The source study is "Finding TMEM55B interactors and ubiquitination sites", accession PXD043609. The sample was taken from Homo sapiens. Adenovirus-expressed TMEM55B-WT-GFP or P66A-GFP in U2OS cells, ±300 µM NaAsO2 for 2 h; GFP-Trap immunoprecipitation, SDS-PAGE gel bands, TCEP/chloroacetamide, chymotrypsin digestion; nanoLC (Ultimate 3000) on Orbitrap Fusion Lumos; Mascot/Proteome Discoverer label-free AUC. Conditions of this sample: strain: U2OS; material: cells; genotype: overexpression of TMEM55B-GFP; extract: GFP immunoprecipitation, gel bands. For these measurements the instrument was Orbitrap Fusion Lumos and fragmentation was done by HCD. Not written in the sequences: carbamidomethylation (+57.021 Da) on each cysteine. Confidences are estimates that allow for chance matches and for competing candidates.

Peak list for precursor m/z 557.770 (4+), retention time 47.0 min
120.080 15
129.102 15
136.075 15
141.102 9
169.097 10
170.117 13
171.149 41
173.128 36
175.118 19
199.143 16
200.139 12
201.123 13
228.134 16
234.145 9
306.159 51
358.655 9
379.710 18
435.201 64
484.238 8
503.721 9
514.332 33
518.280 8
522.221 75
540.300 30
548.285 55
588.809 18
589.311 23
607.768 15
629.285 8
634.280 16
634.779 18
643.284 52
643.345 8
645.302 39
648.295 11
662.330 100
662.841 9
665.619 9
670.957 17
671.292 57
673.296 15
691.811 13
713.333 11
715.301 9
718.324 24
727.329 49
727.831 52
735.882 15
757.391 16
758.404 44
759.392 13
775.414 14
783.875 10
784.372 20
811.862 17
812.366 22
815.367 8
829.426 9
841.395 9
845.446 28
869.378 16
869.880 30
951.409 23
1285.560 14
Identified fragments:
mz,ion
175.118,y1 +R
306.159,y2 +M
435.201,y3 +E
548.285,y4 +L
662.330,y5 +N
775.414,y6 +L
607.768,b10²⁺
1285.560,b11 +A
643.284,b11²⁺
691.811,b12²⁺ +P
727.329,b13²⁺ +A
783.875,b14²⁺ +L
645.302,y5-NH3
829.426,y7-NH3
634.280,b11-H2O²⁺
718.324,b13-H2O²⁺
228.134,a3
141.102,int AP-CO
169.097,int AP
120.080,Imm-F
634.779,b11-H2O²⁺ 13C
727.831,b13²⁺ 13C
Ranking: {"GTPHFKEEQCAPALNLEMR": "confident, 99%"}
Mods: only the fixed ones; Calculated mass: 2227.0514 Da; Bond coverage: 9 of 18; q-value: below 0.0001; Order not fixed by the main ion series: G1-C10